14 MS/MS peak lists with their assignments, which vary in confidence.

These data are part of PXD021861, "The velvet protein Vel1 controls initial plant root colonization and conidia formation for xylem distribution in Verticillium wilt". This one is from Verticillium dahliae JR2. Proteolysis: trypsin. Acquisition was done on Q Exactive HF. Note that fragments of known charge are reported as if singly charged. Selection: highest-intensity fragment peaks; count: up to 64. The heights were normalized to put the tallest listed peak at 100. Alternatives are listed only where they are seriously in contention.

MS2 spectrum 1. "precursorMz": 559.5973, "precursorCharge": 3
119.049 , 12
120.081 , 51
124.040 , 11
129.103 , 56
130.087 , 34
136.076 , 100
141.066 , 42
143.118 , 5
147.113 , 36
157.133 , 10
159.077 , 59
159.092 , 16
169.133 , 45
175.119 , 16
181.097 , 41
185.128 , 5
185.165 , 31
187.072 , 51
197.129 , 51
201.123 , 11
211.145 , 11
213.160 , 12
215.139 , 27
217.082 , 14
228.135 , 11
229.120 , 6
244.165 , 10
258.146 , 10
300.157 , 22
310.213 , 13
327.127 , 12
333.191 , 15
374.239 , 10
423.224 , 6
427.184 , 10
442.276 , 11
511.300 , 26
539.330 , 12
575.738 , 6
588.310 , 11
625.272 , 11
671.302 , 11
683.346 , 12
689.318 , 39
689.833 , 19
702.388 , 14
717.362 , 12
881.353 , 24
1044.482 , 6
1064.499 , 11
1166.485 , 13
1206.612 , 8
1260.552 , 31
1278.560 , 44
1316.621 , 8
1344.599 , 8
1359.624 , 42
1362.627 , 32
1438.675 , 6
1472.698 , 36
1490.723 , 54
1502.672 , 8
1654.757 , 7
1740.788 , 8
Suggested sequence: GELVSEVEIGDHAGVK, carrying a calcium ion in place of two protons (+37.947 Da) at an undetermined site
Certainty: 90%
Taxon: Verticillium dahliae
Explained peaks: y1 +K (147.113); y4 +AGV (374.239); y5 +H (511.300); y7 +GD (683.346); y12 (1278.560); y13(2+) +V (689.318); y14 +L (1490.723); b2 +GE (187.072); b3 +L (300.157); b8 (881.353); b11 +IGD (1166.485); y1-H2O (129.103); y1-NH3 (130.087); y12-H2O (1260.552); y13-H2O (1359.624); y14-H2O (1472.698); a2 (159.077); internal AGV (228.135)

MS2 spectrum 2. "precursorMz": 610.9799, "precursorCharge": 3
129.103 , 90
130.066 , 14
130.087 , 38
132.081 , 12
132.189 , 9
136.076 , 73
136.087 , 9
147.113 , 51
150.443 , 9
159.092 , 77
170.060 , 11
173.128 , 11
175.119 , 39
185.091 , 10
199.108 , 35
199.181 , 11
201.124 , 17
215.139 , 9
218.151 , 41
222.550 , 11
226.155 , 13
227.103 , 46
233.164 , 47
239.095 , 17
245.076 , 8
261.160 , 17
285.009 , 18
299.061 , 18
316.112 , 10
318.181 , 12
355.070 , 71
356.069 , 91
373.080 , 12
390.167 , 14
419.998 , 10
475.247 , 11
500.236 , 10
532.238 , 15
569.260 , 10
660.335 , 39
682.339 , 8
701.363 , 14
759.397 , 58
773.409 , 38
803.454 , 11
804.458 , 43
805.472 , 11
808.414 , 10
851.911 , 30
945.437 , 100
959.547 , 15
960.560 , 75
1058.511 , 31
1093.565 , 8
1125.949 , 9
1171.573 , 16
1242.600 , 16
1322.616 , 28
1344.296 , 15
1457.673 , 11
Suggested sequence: KPEYAALIDEAVQYAK with a sodium ion in place of a proton (+21.982 Da) (unlocalised)
Certainty: 90%
Taxon: Verticillium dahliae
Explained peaks: y1 +K (147.113); y2 +A (218.151); y7 (808.414); y8 +D[Cation:Na] (945.437); y9 +I (1058.511); y15(2+) (851.911); b2 +KP (226.155); b6 (660.335); b7 +L (773.409); y1-H2O (129.103); y1-NH3 (130.087); y2-NH3 (201.124); internal PEY (390.167); internal PEYAA (532.238); imm(Y) (136.076)

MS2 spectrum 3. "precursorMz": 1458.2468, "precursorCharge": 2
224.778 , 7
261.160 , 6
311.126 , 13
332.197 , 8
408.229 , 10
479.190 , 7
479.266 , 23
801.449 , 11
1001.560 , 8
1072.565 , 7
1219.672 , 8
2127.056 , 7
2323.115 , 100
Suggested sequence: FLFAIPVNEDAVDTYFASLPSIDLTR picked at isotope +1
Certainty: 90%
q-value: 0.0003 | Taxon: Verticillium dahliae
Explained peaks: y7 (801.449); y9 +SL (1001.560); y11 +FA (1219.672); b2 +FL (261.160); b3 +F (408.229); b4 +A (479.266); internal LFA (332.197)

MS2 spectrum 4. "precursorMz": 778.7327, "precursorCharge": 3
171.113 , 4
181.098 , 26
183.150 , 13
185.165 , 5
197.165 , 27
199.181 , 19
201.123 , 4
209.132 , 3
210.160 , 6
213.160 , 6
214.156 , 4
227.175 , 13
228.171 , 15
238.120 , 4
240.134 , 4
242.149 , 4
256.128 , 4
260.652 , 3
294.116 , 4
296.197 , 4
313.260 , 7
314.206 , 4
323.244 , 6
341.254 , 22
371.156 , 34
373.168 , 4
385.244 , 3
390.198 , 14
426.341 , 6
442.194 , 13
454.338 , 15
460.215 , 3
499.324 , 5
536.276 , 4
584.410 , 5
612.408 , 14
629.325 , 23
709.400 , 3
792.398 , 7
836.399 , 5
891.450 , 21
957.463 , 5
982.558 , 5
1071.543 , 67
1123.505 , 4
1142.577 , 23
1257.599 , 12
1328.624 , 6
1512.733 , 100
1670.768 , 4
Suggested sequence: not identified

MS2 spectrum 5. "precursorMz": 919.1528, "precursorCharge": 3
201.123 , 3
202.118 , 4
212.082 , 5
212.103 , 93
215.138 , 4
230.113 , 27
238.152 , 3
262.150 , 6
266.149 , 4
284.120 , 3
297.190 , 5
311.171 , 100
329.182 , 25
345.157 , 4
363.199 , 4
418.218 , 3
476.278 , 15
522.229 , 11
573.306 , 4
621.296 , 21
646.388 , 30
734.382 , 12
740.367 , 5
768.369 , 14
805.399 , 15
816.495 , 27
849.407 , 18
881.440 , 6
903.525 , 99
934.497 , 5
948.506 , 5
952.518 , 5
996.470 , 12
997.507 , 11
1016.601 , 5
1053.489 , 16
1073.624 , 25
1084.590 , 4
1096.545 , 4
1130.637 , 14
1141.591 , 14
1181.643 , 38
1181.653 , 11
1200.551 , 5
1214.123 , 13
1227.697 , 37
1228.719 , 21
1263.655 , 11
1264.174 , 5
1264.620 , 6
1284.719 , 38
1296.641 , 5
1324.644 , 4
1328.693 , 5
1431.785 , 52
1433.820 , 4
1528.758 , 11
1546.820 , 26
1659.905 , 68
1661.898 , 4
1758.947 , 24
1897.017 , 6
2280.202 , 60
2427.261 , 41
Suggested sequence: [Carbamidomethyl]-ATVFPDATHVLDFGPGGISGLGILTSR
Certainty: 75%
Explained peaks: y2 +SR (262.150); y3 +T (363.199); y4 +L (476.278); y6 +GI (646.388); y8 +GL (816.495); y9 +S (903.525); y10 +I (1016.601); y11 +G (1073.624); y12 +G (1130.637); y13 +P (1227.697); y14 +G (1284.719); y15 +F (1431.785); y16 +D (1546.820); y17 +L (1659.905); y18 +V (1758.947); y19(2+) +H (948.506); y24 (2427.261); y24(2+) (1214.123); y25(2+) +V (1263.655); b2 +[Carbamidomethyl]-AT (230.113); b3 +V (329.182); b5 +FP (573.306); b10 (1096.545); b12 +LD (1324.644); b14 +FG (1528.758); b23 (2280.202); b2-H2O (212.103); b3-H2O (311.171); a2 (202.118); internal TV (201.123); internal LT (215.138); internal PDA (284.120); internal PDATH (522.229); internal PDATHV (621.296)

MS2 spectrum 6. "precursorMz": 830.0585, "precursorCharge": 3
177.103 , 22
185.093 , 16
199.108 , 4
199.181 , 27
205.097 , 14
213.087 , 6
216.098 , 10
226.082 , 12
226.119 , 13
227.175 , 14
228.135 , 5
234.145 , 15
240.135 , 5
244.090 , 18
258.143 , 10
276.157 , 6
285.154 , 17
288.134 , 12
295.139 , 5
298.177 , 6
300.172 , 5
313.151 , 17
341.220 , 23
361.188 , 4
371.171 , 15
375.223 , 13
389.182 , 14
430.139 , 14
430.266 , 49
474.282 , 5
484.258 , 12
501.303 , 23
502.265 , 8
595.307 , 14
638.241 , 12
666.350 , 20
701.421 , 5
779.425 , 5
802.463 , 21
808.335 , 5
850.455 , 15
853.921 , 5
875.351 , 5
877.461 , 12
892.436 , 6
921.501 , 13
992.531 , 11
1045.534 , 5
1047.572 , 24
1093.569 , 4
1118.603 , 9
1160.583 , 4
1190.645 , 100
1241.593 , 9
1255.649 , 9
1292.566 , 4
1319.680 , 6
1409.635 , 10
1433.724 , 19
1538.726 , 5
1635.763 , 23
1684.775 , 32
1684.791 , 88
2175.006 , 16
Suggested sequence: GPASPDAADAPAVDADGWTTVAPVSK and a sodium ion in place of a proton (+21.982 Da), position not fixed by the fragments
Certainty: 40%
Explained peaks: y2 +SK (234.145); y4 +PV (430.266); y5 +A (501.303); y7 +TV (701.421); y8 +T (802.463); y11 +DGW (1160.583); y15 (1538.726); y17(2+) +AP (853.921); b3 +GPA (226.119); b4 +S (313.151); b4-H2O (295.139); a4 (285.154)

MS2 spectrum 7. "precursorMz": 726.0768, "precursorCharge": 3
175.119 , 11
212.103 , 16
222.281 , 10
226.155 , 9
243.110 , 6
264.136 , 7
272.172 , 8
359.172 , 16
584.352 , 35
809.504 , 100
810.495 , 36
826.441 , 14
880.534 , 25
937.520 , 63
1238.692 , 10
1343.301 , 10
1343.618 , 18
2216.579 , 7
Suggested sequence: TGPGRPTAAKPNFAPKPAQLR picked at isotope +1
Certainty: 90%
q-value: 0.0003 | Taxon: Verticillium dahliae
Explained peaks: y1 +R (175.119); y5 (584.352); y7 +PK (809.504); y8 +A (880.534); y11 +PNF (1238.692); b10 (937.520); internal PN (212.103); internal KP (226.155); internal PNF (359.172)

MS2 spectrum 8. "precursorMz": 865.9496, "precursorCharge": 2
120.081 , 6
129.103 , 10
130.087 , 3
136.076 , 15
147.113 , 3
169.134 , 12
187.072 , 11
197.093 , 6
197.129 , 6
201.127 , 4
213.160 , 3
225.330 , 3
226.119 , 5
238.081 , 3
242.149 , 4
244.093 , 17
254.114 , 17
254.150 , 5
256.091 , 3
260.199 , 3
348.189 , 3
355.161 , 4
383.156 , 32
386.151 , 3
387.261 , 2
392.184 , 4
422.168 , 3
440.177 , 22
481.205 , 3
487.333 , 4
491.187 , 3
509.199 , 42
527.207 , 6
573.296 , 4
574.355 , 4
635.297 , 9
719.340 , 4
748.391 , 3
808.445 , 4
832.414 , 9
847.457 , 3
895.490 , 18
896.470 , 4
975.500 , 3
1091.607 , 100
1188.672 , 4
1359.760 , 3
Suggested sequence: VN[Ammonia-loss]GEGSLPVSSFSNILK
Certainty: 75%
Explained peaks: y1 +K (147.113); y2 +L (260.199); y4 +NI (487.333); y5 +S (574.355); y7 +SF (808.445); y8 +S (895.490); y10 +PV (1091.607); b2 +VN[Ammonia-loss] (197.093); b3 +G (254.114); b4 +E (383.156); b5 +G (440.177); b6 +S (527.207); y1-H2O (129.103); y1-NH3 (130.087); b5-H2O (422.168); b6-H2O (509.199); b8-H2O (719.340); a3 (226.119); a4 (355.161); internal PV-CO (169.134); internal GE (187.072); internal PV (197.129); internal GEG (244.093); imm(F) (120.081)

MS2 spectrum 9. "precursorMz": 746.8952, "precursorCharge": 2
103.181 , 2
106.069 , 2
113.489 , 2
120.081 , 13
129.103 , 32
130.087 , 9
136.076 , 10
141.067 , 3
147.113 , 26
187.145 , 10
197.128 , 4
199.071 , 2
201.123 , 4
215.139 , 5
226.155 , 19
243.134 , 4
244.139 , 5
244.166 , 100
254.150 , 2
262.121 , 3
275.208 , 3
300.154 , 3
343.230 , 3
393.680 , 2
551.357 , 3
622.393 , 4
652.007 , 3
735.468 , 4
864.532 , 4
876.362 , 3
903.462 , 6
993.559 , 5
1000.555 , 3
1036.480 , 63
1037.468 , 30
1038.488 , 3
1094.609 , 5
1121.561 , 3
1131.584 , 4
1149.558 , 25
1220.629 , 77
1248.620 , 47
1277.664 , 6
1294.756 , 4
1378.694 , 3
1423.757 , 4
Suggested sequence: unassigned

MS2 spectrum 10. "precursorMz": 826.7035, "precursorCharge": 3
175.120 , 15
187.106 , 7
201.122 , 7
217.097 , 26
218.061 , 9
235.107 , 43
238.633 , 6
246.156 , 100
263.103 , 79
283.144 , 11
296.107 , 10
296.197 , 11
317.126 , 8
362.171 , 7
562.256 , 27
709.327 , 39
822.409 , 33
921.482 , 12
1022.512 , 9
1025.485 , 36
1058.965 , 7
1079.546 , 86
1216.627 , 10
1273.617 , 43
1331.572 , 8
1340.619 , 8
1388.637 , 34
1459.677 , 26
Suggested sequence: FDVGC[Carbamidomethyl]YFEAN[Deamidated]GHGTVLFSNDAR picked at isotope +1
Certainty: 85%
Other contenders: FDVGC[Carbamidomethyl]YFEANGHGTVLFSNDAR picked at isotope +2 - 5%
Explained peaks (best match): y1 +R (175.120); y2 +A (246.156); y5 +SND (562.256); y6 +F (709.327); y7 +L (822.409); y8 +V (921.482); y9 +T (1022.512); y10 +G (1079.546); y11 +H (1216.627); y12 +G (1273.617); y13 +N[Deamidated] (1388.637); y14 +A (1459.677); b2 +FD (263.103); b3 +V (362.171); b19(2+) (1058.965); a2 (235.107); internal TV (201.122); internal GC[Carbamidomethyl] (218.061); internal VGC[Carbamidomethyl] (317.126)

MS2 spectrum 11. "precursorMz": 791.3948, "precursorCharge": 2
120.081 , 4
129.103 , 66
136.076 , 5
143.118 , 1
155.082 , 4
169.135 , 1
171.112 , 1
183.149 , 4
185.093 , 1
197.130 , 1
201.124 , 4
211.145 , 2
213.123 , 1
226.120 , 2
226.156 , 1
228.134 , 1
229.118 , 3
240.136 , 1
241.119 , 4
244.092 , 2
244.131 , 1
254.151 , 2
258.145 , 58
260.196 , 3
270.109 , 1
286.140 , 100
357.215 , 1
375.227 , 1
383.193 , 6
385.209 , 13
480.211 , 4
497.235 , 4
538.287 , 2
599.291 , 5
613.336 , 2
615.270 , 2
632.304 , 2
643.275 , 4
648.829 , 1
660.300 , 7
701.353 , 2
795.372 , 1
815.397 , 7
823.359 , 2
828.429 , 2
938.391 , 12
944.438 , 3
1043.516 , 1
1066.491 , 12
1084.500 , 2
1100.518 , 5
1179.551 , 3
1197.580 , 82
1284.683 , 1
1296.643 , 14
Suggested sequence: none found

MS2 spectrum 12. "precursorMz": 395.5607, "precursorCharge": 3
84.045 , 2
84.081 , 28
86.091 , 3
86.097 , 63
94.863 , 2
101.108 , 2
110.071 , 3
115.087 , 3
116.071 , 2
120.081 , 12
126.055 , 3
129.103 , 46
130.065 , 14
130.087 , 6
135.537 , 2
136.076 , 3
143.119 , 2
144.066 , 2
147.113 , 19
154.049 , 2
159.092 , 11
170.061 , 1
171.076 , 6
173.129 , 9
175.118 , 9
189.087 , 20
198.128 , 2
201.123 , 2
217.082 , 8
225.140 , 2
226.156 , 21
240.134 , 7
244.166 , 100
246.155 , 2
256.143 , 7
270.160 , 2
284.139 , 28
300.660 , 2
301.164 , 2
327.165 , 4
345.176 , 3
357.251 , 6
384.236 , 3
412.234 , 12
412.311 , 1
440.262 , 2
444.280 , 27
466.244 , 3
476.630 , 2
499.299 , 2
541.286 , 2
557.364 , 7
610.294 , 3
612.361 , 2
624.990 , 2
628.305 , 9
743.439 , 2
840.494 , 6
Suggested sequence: SEKPWISLPK
Certainty: 99%
Error: +0.1 ppm | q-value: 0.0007
Explained peaks: y1 +K (147.113); y2 +P (244.166); y3 +L (357.251); y4 +S (444.280); y5 +I (557.364); y6 +W (743.439); y7 +P (840.494); b2 +SE (217.082); b3 +K (345.176); b5 +PW (628.305); y1-H2O (129.103); y1-NH3 (130.087); y2-H2O (226.156); y7-NH3(2+) (412.234); b3-H2O (327.165); b5-H2O (610.294); a2 (189.087); internal IS-CO (173.129); internal IS (201.123); internal PW-CO (256.143); internal PW (284.139); imm(E-H2O) (84.045); imm(K-NH3) (84.081); imm(L/I) (86.097); imm(K) (101.108); imm(W) (159.092)

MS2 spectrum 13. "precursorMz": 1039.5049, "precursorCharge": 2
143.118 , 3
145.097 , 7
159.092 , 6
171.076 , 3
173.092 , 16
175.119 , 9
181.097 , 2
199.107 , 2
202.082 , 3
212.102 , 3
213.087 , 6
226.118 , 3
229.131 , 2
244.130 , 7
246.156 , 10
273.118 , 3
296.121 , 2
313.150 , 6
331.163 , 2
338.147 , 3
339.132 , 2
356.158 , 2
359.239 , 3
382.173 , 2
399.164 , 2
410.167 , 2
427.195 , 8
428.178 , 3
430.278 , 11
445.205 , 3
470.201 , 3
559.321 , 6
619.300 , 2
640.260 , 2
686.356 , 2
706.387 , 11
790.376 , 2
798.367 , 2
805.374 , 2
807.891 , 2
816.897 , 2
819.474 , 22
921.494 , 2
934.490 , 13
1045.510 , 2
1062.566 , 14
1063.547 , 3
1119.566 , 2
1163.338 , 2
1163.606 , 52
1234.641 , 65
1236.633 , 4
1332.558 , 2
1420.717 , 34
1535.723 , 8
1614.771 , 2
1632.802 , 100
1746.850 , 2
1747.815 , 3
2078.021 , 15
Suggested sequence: TAASNPDWATQDLFEAIAR picked at isotope +1
Certainty: 99%
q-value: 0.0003
Explained peaks: y1 +R (175.119); y2 +A (246.156); y3 +I (359.239); y4 +A (430.278); y5 +E (559.321); y6 +F (706.387); y7 +L (819.474); y8 +D (934.490); y9 +Q (1062.566); y10 +T (1163.606); y11 +A (1234.641); y12 +W (1420.717); y14 +PD (1632.802); y14(2+) (816.897); y15 +N (1746.850); b2 +TA (173.092); b3 +A (244.130); b4 +S (331.163); b5 +N (445.205); y2-NH3 (229.131); y14-H2O (1614.771); y14-H2O(2+) (807.891); b3-H2O (226.118); b4-H2O (313.150); b5-H2O (427.195); b5-NH3 (428.178); b7-NH3 (640.260); a2 (145.097); internal SN (202.082); internal NP (212.102); internal PD (213.087); internal ASN (273.118); internal PDW (399.164); internal PDWA (470.201); imm(W) (159.092)

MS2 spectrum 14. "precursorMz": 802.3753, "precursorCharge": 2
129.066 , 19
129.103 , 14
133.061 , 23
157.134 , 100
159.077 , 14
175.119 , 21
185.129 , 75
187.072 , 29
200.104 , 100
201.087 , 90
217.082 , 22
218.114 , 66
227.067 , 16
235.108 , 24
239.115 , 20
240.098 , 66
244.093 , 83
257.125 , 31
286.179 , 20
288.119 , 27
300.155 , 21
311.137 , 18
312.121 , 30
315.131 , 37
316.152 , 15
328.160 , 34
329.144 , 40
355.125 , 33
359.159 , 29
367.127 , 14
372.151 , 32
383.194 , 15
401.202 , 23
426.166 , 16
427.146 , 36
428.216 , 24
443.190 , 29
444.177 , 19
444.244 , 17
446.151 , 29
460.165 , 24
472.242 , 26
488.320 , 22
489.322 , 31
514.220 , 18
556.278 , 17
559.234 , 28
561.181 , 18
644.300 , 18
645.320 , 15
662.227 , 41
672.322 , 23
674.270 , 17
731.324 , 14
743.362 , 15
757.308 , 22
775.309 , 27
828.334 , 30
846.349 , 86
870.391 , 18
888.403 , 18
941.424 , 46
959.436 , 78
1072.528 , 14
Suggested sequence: AITDAGDSDILADQQA
Certainty: 99%
Error: -0.8 ppm | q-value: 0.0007 | Taxon: Verticillium dahliae
Explained peaks: y2 +QA (218.114); y6 (645.320); b2 +AI (185.129); b3 +T (286.179); b4 +D (401.202); b5 +A (472.242); b7 +GD (644.300); b8 +S (731.324); b9 +D (846.349); b10 +I (959.436); b11 +L (1072.528); y2-H2O (200.104); y2-NH3 (201.087); y3-H2O (328.160); y3-NH3 (329.144); y4-H2O (443.190); y4-NH3 (444.177); y5-H2O (514.220); b4-H2O (383.194); b9-H2O (828.334); b10-H2O (941.424); a2 (157.134); a5 (444.244); internal AG (129.066); internal DA-CO (159.077); internal DA (187.072); internal TD (217.082); internal DQ (244.093); internal QQ (257.125); internal TDA (288.119); internal LAD (300.155); internal ADQ (315.131); internal SDI (316.152); internal DQQ (372.151); internal LADQ (428.216)